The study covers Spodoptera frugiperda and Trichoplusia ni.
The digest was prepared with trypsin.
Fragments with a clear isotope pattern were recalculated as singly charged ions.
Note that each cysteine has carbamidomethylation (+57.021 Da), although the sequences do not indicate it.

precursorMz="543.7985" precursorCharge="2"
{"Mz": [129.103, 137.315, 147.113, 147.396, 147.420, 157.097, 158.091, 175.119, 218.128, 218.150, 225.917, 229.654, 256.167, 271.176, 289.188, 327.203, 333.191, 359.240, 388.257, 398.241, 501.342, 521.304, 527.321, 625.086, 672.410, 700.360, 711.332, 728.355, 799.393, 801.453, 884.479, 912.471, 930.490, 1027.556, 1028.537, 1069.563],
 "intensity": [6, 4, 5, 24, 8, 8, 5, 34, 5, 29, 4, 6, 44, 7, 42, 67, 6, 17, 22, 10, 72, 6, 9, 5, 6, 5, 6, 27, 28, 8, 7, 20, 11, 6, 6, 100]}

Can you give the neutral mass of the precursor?
It comes to 1085.582 Da, via (m/z − 1.00728) × 2.

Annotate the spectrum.
175.119 -> y_1, 359.240 -> y_3, 672.410 -> y_6, 801.453 -> y_7, 930.490 -> y_8, 728.355 -> b_6, 799.393 -> b_7, 912.471 -> b_8, 158.091 -> y_1-NH3, 271.176 -> y_2-NH3, 711.332 -> b_6-NH3, 700.360 -> a_6, 884.479 -> a_8

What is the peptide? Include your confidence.
- REEIAEAIR (prob. 0.99)

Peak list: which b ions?
b6, b7 and b8.